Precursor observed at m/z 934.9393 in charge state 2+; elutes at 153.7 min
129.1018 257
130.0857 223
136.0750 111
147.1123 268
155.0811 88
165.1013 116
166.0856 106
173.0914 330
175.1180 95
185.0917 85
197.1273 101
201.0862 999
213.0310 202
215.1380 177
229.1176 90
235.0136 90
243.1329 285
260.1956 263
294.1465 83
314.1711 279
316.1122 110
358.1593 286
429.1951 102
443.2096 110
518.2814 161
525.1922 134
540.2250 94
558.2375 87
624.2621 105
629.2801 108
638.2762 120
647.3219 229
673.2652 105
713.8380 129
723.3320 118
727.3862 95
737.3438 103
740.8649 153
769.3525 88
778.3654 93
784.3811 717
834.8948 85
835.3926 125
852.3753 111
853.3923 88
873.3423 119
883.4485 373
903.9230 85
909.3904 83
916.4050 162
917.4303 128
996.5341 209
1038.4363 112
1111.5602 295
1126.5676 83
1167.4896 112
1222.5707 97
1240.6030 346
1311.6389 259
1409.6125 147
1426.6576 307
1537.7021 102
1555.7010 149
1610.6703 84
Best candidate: AELEDAEDIVHEEELK
Chance of being right: 0.99
Intensity explained: 72%; Bonds covered: 13 of 15; Protein match: Microtubule-associated protein 1A isoform X1 (map1aa, A0A8M1QUZ1); Measured neutral mass: 1867.864 Da
Ions assigned:
147.1123	y1 +K
260.1956	y2 +L
518.2814	y4 +EE
647.3219	y5 +E
784.3811	y6 +H
883.4485	y7 +V
996.5341	y8 +I
1111.5602	y9 +D
1240.6030	y10 +E
1311.6389	y11 +A
1426.6576	y12 +D
713.8380	y12 2+
1555.7010	y13 +E
778.3654	y13 2+
834.8948	y14 2+ +L
201.0862	b2 +AE
314.1711	b3 +L
443.2096	b4 +E
558.2375	b5 +D
629.2801	b6 +A
873.3423	b8 +ED
1222.5707	b11 +IVH
129.1018	y1-H2O
130.0857	y1-NH3
1537.7021	y13-H2O
769.3525	y13-H2O 2+
540.2250	b5-H2O
173.0914	a2
215.1380	internal-EL-CO
229.1176	internal-DI
243.1329	internal-EL
316.1122	internal-EDA
358.1593	internal-LED
429.1951	internal-LEDA
525.1922	internal-HEEE
835.3926	y14 2+ isotope

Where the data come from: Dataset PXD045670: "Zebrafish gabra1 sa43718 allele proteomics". The sample was obtained from Danio rerio. Experimental condition: material: whole brain homogenate. Proteolysis was carried out with trypsin. The mass spectrometer used for acquisition was Q Exactive.